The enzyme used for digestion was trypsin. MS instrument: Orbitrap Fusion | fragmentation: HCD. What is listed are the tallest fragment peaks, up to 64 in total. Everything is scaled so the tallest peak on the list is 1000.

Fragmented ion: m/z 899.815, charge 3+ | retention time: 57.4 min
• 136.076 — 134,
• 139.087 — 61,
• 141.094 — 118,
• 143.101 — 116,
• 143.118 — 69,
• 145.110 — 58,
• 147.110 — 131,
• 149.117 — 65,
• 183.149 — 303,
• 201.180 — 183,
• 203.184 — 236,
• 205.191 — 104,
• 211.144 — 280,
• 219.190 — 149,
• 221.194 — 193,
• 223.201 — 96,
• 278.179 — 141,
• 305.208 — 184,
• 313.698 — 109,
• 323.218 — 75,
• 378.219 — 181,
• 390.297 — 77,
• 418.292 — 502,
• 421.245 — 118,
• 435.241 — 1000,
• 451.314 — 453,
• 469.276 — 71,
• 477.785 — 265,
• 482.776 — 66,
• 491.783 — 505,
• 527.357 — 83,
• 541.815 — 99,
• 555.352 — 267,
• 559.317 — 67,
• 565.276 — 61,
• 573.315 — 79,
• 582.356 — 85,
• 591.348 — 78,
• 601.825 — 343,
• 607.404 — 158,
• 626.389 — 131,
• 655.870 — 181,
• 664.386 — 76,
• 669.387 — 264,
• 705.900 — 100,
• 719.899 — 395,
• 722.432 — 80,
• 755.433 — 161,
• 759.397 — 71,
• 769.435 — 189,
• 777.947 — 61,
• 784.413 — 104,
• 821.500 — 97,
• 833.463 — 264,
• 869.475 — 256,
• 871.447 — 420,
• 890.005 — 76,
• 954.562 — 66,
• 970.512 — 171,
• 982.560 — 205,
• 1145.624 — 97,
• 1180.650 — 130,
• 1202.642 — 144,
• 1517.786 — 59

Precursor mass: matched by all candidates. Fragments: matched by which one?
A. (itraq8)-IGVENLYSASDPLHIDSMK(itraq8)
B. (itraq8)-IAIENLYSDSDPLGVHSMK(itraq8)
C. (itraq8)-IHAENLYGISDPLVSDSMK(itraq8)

(itraq8)-IHAENLYGISDPLVSDSMK(itraq8), listed as C. Totals of matched b and y ions: 8 for A, 4 for B and 24 for C.

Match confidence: very high, 99%
Peak identities: 136.076 is imm. Y | 183.149 is int(PL-CO) | 211.144 is int(PL) | 278.179 is b2++ | 313.698 is b3++ | 378.219 is b4++ | 390.297 is a1 | 418.292 is b1 | 435.241 is b5++ | 451.314 is y1 | 482.776 is b6-H2O++ | 491.783 is b6++ | 527.357 is a2 | 555.352 is b2 | 573.315 is b7++ | 582.356 is y2 | 601.825 is b8++ | 626.389 is b3 | 669.387 is y3 | 755.433 is b4 | 759.397 is b11++ | 784.413 is y4 | 869.475 is b5 | 871.447 is y5 | 954.562 is a6 | 970.512 is y6 | 982.560 is b6 | 1145.624 is b7 | 1180.650 is y8 | 1202.642 is b8 | 1517.786 is b11